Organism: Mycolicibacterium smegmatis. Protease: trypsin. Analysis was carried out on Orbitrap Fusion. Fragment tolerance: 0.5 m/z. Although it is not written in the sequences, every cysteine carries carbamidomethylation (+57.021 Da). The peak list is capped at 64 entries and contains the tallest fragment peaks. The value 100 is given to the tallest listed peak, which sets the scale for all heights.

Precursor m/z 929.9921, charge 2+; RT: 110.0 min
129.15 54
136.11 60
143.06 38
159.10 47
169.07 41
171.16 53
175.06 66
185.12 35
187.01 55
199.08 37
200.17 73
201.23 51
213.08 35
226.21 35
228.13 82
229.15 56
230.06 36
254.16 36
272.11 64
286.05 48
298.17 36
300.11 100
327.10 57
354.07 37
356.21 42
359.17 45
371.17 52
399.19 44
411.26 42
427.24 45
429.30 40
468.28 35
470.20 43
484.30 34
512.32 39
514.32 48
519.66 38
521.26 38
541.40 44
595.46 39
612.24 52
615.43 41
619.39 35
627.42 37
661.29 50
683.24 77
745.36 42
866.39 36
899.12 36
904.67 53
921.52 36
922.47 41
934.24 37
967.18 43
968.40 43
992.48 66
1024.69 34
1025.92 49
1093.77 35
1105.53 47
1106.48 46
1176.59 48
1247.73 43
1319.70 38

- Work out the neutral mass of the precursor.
  In daltons, 1857.970, from (m/z − 1.00728) × 2.

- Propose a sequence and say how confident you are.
  DLAVAAAAAIAFLNSGGGNR 99%

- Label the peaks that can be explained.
  175.06 (y1), 661.29 (y7), 992.48 (y10), 1105.53 (y11), 1176.59 (y12), 1247.73 (y13), 300.11 (b3), 399.19 (b4), 470.20 (b5), 541.40 (b6), 612.24 (b7), 683.24 (b8), 272.11 (a3)

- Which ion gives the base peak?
  m/z: 300.11 | Ion: b3 | Description: the first 3 residues (DLA), charge 1+

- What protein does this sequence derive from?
  DUF58 domain-containing protein (MSMEI_3067, I7G8K6), residues 118 to 137.

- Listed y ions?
  y1, y7, y10, y11, y12 and y13.

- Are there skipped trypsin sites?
  None present.